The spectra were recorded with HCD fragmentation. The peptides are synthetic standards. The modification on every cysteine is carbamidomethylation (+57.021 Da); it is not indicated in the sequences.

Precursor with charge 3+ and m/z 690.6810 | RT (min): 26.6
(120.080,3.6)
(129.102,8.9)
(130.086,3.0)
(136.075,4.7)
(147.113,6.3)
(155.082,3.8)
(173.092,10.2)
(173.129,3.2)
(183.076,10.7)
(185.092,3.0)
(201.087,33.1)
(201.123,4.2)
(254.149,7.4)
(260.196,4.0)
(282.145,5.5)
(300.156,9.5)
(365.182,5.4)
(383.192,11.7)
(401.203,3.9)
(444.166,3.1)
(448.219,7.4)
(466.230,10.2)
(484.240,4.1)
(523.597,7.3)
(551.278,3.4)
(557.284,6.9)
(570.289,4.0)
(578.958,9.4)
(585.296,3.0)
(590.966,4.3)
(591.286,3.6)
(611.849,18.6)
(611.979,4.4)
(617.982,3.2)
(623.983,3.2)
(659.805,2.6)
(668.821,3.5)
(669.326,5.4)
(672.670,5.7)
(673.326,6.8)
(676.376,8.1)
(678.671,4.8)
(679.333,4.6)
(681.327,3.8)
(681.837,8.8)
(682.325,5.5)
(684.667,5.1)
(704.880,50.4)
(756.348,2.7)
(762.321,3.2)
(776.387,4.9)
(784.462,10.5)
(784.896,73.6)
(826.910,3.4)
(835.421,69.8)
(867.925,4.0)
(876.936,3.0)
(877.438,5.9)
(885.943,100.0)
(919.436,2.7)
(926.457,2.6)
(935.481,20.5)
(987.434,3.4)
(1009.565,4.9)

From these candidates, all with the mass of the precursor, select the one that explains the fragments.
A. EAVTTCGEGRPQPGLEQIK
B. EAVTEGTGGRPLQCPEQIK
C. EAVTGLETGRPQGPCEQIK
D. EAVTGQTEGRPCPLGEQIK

A, that is, EAVTTCGEGRPQPGLEQIK.

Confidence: confident, 99%
What each peak is: 129.102: y1-H2O | 130.086: y1-NH3 | 147.113: y1 | 155.082: int(PG) | 173.092: a2 | 173.129: int(VT-CO) | 183.076: b2-H2O | 201.087: b2 | 201.123: int(VT) | 260.196: y2 | 282.145: b3-H2O | 300.156: b3 | 383.192: b4-H2O | 401.203: b4 | 484.240: b5-H2O | 590.966: y16+++ | 611.849: y11++ | 676.376: y12++ | 704.880: y13++ | 776.387: y14-NH3++ | 784.462: y7 | 784.896: y14++ | 826.910: y15-NH3++ | 835.421: y15++ | 876.936: y16-H2O++ | 877.438: y16-NH3++ | 885.943: y16++ | 935.481: y17++ | 1009.565: y9